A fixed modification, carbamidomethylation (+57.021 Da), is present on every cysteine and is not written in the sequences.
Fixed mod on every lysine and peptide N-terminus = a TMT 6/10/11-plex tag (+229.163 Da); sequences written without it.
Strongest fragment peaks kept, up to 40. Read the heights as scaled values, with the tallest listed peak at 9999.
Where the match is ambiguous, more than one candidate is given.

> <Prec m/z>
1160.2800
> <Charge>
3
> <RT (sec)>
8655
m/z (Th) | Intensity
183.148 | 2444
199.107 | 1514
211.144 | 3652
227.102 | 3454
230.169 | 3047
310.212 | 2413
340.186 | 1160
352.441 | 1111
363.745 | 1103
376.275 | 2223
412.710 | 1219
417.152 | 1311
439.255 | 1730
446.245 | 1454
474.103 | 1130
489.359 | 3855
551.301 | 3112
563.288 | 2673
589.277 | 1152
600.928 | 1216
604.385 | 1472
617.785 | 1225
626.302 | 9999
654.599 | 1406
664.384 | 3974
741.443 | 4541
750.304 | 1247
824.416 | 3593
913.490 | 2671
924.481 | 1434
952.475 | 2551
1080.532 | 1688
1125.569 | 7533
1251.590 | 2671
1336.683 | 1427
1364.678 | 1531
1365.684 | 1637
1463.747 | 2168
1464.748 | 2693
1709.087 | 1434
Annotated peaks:
376.275 y1+ +K
489.359 y2+ +L
604.385 y3+ +D
741.443 y4+ +H
913.490 y6+ +GD
1125.569 y8+ +PD
563.288 y8++
551.301 b3+ +YAS
664.384 b4+ +I
824.416 b5+ +C
952.475 b6+ +Q
1080.532 b7+ +Q
1251.590 b9+ +NG
1364.678 b10+ +I
1463.747 b11+ +V
924.481 a6+
1336.683 a10+
183.148 int PI-CO
199.107 int EP-CO
211.144 int PI
227.102 int EP
310.212 int IVP
340.186 int PEI
417.152 int CQQ
439.255 int PIVE
230.169 whole tag
1365.684 b10+ M+1
1464.748 b11+ M+1
Plausible peptides:
1. YASICQQNGIVPIVEPEILPDGDHDLK [99%]
Calculated monoisotopic mass: 3477.8220 Da
Bond coverage: 14 of 26
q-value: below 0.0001
From protein: Fructose-bisphosphate aldolase (ALDOA, A0ABI7ZTN8)
Position in protein: 253-279
Taxon: Felis catus
Neutral mass: 3477.818 Da

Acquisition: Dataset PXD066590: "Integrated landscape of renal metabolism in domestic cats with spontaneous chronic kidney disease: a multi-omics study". The biological material was derived from Felis catus. Sample details: material: kidney cortex. The sample was digested using trypsin. These spectra were measured on Orbitrap Fusion Lumos.